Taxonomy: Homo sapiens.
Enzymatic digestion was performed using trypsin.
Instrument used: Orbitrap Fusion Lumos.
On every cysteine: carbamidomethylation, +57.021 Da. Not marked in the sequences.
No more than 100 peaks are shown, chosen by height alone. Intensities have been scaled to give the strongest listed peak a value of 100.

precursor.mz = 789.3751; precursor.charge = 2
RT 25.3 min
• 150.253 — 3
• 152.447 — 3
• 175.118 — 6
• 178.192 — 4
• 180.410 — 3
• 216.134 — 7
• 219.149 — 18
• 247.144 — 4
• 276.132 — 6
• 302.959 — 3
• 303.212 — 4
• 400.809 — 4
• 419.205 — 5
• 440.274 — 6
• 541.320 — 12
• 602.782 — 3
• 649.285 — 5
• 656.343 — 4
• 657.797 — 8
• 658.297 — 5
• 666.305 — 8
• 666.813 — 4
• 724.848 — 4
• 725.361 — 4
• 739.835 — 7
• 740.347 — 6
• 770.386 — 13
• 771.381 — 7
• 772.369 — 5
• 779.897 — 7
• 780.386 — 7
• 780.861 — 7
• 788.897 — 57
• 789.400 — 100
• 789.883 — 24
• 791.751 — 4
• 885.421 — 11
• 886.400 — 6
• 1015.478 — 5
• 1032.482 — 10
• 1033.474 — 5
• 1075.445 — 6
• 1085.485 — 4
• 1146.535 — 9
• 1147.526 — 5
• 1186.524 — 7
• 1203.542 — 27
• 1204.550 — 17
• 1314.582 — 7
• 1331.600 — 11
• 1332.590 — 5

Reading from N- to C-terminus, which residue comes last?
K = lysine.

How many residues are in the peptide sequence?
13 residues in total.

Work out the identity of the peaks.
303.21 -> y2, 440.27 -> y3, 541.32 -> y4, 656.34 -> y5, 770.39 -> y6, 885.42 -> y7, 1032.48 -> y8, 1146.54 -> y9, 1203.54 -> y10, 1331.60 -> y11, 666.31 -> y11²⁺, 739.84 -> y12²⁺, 247.14 -> b2, 1186.52 -> y10-NH3, 1314.58 -> y11-NH3, 657.80 -> y11-NH3²⁺, 219.15 -> a2, 780.86 -> prec-NH3²⁺, 276.13 -> internal FQ, 658.30 -> y11-NH3²⁺ iso1, 666.81 -> y11²⁺ iso1, 1204.55 -> y10 iso1

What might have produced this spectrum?
VFQGNFDNDTHRK - 0.99

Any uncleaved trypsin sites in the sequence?
1, located after R12.

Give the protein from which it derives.
EGF-like repeat and discoidin I-like domain-containing protein 3 (EDIL3, O43854), residues 432 to 444.

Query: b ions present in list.
b2.